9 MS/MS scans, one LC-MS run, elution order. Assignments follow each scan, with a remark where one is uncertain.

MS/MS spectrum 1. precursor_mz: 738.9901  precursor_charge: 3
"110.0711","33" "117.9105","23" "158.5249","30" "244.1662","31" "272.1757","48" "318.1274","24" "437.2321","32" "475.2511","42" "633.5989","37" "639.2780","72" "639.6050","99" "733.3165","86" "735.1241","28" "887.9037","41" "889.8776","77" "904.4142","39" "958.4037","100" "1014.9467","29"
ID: WLHSGRGDDASEEGQN(deam)GSSPK
Match probability: 90%
Labelled peaks: y2 +PK (244.1662), y5 +GSS (475.2511), y9 (904.4142), y18^2+ (889.8776), y19^2+ +H (958.4037), y19^3+ (639.2780), y20^2+ +L (1014.9467), b3 +WLH (437.2321), a2 (272.1757), prec-NH3^3+ (733.3165), imm. H (110.0711)

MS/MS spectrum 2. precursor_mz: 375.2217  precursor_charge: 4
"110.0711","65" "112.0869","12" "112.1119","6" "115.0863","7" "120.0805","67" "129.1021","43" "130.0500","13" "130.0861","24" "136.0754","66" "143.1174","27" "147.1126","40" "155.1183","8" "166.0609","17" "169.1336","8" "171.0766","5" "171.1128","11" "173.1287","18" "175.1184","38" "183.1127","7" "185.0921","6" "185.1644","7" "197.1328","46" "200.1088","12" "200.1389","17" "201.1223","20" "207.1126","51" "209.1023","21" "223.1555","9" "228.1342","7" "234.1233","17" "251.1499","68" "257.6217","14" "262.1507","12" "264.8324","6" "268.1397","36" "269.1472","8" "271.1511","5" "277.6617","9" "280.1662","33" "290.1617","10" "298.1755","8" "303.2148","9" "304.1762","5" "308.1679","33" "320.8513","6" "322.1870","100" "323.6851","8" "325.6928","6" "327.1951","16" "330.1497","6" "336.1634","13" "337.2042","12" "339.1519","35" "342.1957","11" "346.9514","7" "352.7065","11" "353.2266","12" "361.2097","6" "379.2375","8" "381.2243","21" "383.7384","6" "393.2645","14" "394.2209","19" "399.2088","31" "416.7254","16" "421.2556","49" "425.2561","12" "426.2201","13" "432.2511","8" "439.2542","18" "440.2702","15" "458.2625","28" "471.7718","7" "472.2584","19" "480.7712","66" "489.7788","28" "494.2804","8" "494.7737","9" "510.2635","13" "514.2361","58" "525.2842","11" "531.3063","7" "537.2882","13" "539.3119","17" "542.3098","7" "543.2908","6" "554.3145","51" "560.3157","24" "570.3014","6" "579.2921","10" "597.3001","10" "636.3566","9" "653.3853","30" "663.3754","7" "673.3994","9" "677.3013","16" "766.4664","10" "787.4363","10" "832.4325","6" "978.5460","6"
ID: LHAVVET(-h2o)LVNHRK
Match probability: 85%
Labelled peaks: y1 +K (147.1126), y2 +R (303.2148), y3 +H (440.2702), y4 +N (554.3145), y4^2+ (277.6617), y5 +V (653.3853), y5^2+ (327.1951), y6 +L (766.4664), y6^2+ (383.7384), y7^2+ +T(-h2o) (425.2561), y8 +E (978.5460), y8^2+ (489.7788), y9^2+ +V (539.3119), y12^4+ +HAV (346.9514), b2 +LH (251.1499), b3 +A (322.1870), b4 +V (421.2556), y1-H2O (129.1021), y1-NH3 (130.0861), y4-NH3 (537.2882), y4-NH3^2+ (269.1472), y5-NH3 (636.3566), y8-H2O^2+ (480.7712), b3-H2O (304.1762), a2 (223.1555), imm. H (110.0711), imm. R-NH3 (112.0869)

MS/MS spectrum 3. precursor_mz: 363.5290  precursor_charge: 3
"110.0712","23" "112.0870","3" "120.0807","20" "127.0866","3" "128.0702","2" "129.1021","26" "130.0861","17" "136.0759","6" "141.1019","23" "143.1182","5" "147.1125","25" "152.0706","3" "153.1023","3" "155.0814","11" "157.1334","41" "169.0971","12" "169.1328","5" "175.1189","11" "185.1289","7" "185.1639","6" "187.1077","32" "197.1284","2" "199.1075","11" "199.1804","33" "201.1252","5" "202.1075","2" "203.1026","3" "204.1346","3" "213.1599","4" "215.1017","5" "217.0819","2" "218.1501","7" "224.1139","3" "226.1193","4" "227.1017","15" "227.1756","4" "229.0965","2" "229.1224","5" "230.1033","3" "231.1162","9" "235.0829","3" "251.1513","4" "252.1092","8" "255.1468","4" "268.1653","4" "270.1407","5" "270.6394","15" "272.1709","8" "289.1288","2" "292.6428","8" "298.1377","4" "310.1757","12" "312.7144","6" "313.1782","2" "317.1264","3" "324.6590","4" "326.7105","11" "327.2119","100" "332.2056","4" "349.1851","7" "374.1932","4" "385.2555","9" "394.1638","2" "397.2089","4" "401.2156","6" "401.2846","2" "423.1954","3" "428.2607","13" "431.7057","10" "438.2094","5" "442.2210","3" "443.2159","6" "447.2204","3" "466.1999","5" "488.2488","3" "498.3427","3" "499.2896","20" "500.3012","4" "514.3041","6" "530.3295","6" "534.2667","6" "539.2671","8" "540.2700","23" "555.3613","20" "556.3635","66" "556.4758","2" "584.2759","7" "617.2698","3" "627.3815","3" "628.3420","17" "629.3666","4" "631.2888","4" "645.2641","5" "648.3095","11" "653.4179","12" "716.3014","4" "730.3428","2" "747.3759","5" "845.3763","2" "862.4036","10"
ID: no peptide assigned

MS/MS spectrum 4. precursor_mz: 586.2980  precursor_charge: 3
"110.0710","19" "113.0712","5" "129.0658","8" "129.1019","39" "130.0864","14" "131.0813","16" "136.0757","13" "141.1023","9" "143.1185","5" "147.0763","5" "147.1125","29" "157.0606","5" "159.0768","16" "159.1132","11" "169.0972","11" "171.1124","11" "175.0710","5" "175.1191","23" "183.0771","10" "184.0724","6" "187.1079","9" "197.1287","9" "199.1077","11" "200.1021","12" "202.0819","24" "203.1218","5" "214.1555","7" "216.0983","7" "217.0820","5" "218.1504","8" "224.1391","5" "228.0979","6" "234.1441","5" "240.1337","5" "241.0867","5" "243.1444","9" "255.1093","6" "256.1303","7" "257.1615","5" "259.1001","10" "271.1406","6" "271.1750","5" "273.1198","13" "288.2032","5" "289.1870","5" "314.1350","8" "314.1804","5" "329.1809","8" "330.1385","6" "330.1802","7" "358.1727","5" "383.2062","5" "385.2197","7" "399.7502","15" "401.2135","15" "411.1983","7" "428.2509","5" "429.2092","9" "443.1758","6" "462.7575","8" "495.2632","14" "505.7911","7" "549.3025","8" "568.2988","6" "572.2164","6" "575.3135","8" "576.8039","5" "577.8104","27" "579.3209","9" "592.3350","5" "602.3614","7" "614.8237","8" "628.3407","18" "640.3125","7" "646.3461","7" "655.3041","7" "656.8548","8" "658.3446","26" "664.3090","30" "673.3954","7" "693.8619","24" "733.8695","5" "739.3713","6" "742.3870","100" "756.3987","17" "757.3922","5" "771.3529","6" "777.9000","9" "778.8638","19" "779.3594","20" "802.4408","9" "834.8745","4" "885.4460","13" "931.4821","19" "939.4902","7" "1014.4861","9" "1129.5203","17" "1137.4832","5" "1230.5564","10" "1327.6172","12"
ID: NSAPASMSPDGTRVIPR as its M+1 isotope
Match probability: 98%
Labelled peaks: y1 +R (175.1191), y7^2+ (399.7502), y9^2+ +PD (505.7911), y10^2+ +S (549.3025), y11^2+ +M (614.8237), y12^2+ +S (658.3446), y13^2+ +A (693.8619), y14^2+ +P (742.3870), y14^3+ (495.2632), y15^2+ +A (777.9000), b2 +NS (202.0819), b3 +A (273.1198), b2-H2O (184.0724), b3-H2O (255.1093), internal APA (240.1337), internal SAP (256.1303)

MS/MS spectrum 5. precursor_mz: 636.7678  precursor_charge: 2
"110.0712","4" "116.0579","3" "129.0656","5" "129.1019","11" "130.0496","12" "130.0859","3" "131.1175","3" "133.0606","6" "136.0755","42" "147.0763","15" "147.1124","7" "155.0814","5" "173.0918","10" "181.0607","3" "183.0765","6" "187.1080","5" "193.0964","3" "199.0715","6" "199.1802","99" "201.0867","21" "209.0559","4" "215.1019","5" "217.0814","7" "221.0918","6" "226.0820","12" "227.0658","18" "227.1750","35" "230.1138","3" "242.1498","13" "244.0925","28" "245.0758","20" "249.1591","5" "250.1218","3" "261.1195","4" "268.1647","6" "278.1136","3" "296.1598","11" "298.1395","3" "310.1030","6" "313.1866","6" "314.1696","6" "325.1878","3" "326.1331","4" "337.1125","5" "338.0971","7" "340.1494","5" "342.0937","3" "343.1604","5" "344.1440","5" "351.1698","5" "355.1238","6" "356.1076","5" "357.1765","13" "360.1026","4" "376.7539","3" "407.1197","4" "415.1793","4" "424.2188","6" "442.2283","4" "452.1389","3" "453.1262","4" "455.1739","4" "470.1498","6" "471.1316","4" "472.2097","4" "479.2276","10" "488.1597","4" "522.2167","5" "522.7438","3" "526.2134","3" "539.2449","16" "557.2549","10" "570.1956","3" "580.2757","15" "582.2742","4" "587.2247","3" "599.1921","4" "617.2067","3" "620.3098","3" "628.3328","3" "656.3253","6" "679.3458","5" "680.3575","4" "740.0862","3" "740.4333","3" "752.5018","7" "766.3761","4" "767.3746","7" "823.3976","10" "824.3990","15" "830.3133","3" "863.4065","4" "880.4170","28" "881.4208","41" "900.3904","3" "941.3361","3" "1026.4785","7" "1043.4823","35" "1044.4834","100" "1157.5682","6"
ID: EALQDVEDEN(-nh3)Q
Match probability: 40%
Labelled peaks: y1 +Q (147.0763), y2 +N(-nh3) (244.0925), y4 +DE (488.1597), y5 +E (617.2067), b2 +EA (201.0867), b3 +L (314.1696), b4 +Q (442.2283), b5 +D (557.2549), b6 +V (656.3253), b8 +ED (900.3904), y1-H2O (129.0656), y1-NH3 (130.0496), y2-H2O (226.0820), y2-NH3 (227.0658), y3-H2O (355.1238), y3-NH3 (356.1076), y4-H2O (470.1498), y4-NH3 (471.1316), y5-H2O (599.1921), y8-H2O (941.3361), b2-H2O (183.0765), b3-H2O (296.1598), b4-H2O (424.2188), b5-H2O (539.2449), a2 (173.0918), a6 (628.3328), internal ALQ (313.1866), internal DVE-H2O (326.1331), internal DEN(-nh3) (342.0937), internal QDV (343.1604), internal DVE (344.1440), internal LQD (357.1765)

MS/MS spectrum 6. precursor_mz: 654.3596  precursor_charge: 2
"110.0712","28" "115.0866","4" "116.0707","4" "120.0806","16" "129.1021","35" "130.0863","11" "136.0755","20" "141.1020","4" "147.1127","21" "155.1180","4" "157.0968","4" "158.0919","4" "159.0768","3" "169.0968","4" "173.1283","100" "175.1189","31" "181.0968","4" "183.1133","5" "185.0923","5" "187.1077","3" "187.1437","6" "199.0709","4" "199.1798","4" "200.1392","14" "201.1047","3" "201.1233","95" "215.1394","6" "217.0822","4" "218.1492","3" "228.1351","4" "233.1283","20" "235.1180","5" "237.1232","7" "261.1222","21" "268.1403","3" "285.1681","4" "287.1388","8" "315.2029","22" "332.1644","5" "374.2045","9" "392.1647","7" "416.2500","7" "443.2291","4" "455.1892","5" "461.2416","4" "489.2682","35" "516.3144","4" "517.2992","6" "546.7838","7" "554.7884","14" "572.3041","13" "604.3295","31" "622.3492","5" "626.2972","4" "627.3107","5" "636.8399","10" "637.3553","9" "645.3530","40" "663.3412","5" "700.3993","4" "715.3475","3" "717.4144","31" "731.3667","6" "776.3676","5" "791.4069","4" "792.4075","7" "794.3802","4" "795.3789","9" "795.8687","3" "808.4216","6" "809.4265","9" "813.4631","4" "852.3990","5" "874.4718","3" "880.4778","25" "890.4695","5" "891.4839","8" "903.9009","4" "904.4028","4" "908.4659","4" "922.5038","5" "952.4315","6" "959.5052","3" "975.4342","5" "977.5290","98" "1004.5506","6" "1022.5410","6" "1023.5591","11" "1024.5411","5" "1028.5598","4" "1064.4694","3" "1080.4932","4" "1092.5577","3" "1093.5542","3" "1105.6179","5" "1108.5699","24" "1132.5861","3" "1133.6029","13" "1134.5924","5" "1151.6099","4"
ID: QRTLYEVLER as its M+1 isotope
Match probability: 75%
Labelled peaks: y1 +R (175.1189), y4 +VLE (516.3144), y5 +E (645.3530), y6 +Y (808.4216), y8 +TL (1022.5410), b2 +QR (285.1681), b6 (791.4069), b7 +V (890.4695), b9 +LE (1132.5861), y1-NH3 (158.0919), y2-NH3 (287.1388), y8-H2O (1004.5506), b2-NH3 (268.1403), imm. Y (136.0755), b6 iso1 (792.4075), y6 iso1 (809.4265)

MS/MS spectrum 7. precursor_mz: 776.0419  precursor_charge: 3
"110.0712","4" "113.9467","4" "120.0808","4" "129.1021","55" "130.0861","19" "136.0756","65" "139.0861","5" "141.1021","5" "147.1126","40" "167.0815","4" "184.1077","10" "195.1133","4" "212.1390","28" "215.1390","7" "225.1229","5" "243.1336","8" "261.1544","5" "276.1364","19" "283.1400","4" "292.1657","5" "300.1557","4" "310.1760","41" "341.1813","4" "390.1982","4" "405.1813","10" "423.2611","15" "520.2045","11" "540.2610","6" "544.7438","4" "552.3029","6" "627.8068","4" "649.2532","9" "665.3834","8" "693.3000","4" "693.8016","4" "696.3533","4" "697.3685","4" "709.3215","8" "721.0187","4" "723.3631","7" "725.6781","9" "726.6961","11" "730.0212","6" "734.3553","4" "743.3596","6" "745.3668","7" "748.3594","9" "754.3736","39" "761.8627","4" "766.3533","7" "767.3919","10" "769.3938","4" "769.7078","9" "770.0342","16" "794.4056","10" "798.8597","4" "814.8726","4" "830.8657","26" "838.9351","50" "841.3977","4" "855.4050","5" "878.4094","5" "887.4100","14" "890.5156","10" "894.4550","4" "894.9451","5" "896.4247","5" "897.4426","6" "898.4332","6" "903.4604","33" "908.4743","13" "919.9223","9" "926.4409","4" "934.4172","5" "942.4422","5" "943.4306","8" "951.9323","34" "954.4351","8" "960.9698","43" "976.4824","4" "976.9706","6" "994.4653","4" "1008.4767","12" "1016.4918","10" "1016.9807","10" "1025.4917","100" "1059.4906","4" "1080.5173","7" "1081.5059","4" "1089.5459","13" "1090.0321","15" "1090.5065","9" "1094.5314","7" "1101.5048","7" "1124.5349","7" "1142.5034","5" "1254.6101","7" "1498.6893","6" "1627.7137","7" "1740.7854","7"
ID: M(ox)KEDEPWRITDNELELYK as its M+1 isotope
Match probability: 99%
Labelled peaks: y1 +K (147.1126), y2 +Y (310.1760), y3 +L (423.2611), y4 +E (552.3029), y5 +L (665.3834), y7 +NE (908.4743), y9 +TD (1124.5349), y11^2+ +RI (697.3685), y13^2+ +PW (838.9351), y14^2+ +E (903.4604), y15^2+ +D (960.9698), y16^2+ +E (1025.4917), y17^2+ +K (1089.5459), y17^3+ (726.6961), b2 +M(ox)K (276.1364), b3 +E (405.1813), b4 +D (520.2045), b5 +E (649.2532), b8^2+ +PWR (544.7438), b11^2+ +ITD (709.3215), b12^2+ +N (766.3533), b13^2+ +E (830.8657), b14^2+ +L (887.4100), b15^2+ +E (951.9323), b16^2+ +L (1008.4767), y1-H2O (129.1021), y1-NH3 (130.0861), y2-H2O (292.1657), y14-H2O^2+ (894.4550), y14-NH3^2+ (894.9451), y16-H2O^2+ (1016.4918), y16-NH3^2+ (1016.9807), y17-H2O^2+ (1080.5173), b2-CH4SO (212.1390), b3-CH4SO (341.1813), b14-H2O^2+ (878.4094), b15-NH3^2+ (943.4306), b17-NH3^2+ (1081.5059), prec-CH4SO^3+ (754.3736), prec-H2O^3+ (769.7078), prec-NH3^3+ (770.0342), internal IT (215.1390), internal EL-H2O (225.1229), internal EL (243.1336), internal PWRITD (769.3938), imm. Y (136.0756)

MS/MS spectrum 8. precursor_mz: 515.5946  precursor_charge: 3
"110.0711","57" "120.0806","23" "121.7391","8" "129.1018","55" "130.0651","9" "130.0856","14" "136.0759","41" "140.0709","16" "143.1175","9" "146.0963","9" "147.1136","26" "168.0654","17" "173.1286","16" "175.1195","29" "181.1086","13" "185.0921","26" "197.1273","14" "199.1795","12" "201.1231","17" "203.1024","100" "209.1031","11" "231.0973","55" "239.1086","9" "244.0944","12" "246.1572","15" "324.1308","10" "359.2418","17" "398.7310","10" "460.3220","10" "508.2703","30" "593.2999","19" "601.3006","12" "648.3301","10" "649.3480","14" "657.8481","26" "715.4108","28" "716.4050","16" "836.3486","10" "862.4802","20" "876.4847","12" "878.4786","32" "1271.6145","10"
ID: TELDAH(ox)FENLLAR
Match probability: 75%
Labelled peaks: y1 +R (175.1195), y2 +A (246.1572), y3 +L (359.2418), y6 +ENL (715.4108), y7 +F (862.4802), y8^2+ +H(ox) (508.2703), y10^2+ +DA (601.3006), y11^2+ +L (657.8481), b2 +TE (231.0973), a2 (203.1024), internal EN (244.0944), imm. H (110.0711), imm. F (120.0806)

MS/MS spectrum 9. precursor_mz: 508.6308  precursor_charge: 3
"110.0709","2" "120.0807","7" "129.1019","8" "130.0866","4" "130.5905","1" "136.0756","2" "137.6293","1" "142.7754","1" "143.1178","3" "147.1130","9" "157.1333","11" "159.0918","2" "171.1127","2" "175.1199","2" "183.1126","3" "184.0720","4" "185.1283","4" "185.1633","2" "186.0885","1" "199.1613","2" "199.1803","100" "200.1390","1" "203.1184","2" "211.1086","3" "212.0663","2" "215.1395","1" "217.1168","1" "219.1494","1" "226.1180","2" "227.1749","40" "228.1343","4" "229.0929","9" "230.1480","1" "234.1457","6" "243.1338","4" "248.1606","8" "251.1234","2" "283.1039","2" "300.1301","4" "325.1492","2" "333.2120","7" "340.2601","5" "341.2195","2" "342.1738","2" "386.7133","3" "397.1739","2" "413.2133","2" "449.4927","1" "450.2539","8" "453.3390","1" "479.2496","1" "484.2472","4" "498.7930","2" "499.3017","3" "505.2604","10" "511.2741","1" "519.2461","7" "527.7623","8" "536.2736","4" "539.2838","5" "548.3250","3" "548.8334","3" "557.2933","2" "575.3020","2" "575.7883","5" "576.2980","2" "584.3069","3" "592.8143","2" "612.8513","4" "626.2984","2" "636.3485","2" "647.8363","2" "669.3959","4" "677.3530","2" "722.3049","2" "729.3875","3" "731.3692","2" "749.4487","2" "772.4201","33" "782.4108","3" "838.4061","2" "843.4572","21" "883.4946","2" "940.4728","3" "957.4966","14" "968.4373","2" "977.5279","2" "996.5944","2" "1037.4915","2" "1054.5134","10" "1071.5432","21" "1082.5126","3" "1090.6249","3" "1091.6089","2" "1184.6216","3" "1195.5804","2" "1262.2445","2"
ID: LLLINNAAT(-h2o)LGDVSK
Match probability: 85%
Labelled peaks: y1 +K (147.1130), y2 +S (234.1457), y3 +V (333.2120), y5 +GD (505.2604), y8 +AT(-h2o)L (772.4201), y8^2+ (386.7133), y9 +A (843.4572), y10 +N (957.4966), y10^2+ (479.2496), y11 +N (1071.5432), y11^2+ (536.2736), y12 +I (1184.6216), y12^2+ (592.8143), b2 +LL (227.1749), b3 +L (340.2601), b4 +I (453.3390), y1-H2O (129.1019), y1-NH3 (130.0866), y2-NH3 (217.1168), y10-NH3 (940.4728), y11-NH3 (1054.5134), y11-NH3^2+ (527.7623), y12-NH3^2+ (584.3069), a2 (199.1803), internal LG-CO (143.1178), internal LG (171.1127), internal NA (186.0885), internal IN-CO (200.1390), internal AAT(-h2o) (226.1180), internal IN (228.1343), internal NN (229.0929), internal NNA (300.1301), internal LIN (341.2195), internal INN (342.1738), internal INNA (413.2133)

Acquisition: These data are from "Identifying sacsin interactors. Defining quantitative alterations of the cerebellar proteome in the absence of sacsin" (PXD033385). The study covers Homo sapiens and Mus musculus. Cleavage enzyme: trypsin. Fragmentation: HCD.